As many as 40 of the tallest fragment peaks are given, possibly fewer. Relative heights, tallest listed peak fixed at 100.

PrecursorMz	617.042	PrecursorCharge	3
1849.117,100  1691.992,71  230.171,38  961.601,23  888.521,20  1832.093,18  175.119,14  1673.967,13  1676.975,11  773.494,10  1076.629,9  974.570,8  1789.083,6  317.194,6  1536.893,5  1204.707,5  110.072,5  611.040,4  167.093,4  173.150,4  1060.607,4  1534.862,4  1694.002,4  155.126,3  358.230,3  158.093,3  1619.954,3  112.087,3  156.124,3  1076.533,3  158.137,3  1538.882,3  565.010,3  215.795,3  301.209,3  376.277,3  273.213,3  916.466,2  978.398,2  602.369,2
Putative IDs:
* [+229.1629]-AK[+229.1629]DDATLSGK[+229.1629]R, 0.99
Calculated monoisotopic mass: 1848.1037 Da
Matched intensity: 54%
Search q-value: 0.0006
Protein: 28 kDa heat- and acid-stable phosphoprotein (PDAP1, Q13442)
Position in protein: 163-173
Taxon: Homo sapiens
Precursor neutral mass: 1848.104 Da
Order taken from the database: K2-D3, A5-T6, L7-K10
Assigned peaks:
1849.117,100[parent]  1691.992,71[?]  230.171,38[cleaved tag]  961.601,23[y7]  888.521,20[b4]  1832.093,18[?]  175.119,14[y1]  1673.967,13[?]  1676.975,11[?]  773.494,10[b3]  1076.629,9[y8]  974.570,8[?]  1789.083,6[?]  317.194,6[?]  1536.893,5[?]  1204.707,5[?]  110.072,5[?]  611.040,4[parent-18^3+]  167.093,4[?]  173.150,4[?]  1060.607,4[b6]  1534.862,4[?]  1694.002,4[?]  155.126,3[?]  358.230,3[?]  158.093,3[y1-17]  1619.954,3[?]  112.087,3[imm R-17]  156.124,3[?]  1076.533,3[?]  158.137,3[?]  1538.882,3[?]  565.010,3[?]  215.795,3[?]  301.209,3[b1]  376.277,3[?]  273.213,3[a1]  916.466,2[?]  978.398,2[?]  602.369,2[?]

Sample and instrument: Biological source: Homo sapiens. Sample conditions: strain: iPSC line with NKX2-1 GFP and SFTPC tdTomato reporters; material: iPSC-derived alveolar epithelial type 2 cells; genotype: doxycycline-inducible KRAS G12D in AAVS1; extract: whole proteome; tmt mix: doxycycline vs vehicle. Digestion enzyme: trypsin. The mass spectrometer used for acquisition was Q Exactive HF-X. The peak lists were processed by MaxQuant, which moves fragments of known charge to their 1+ m/z.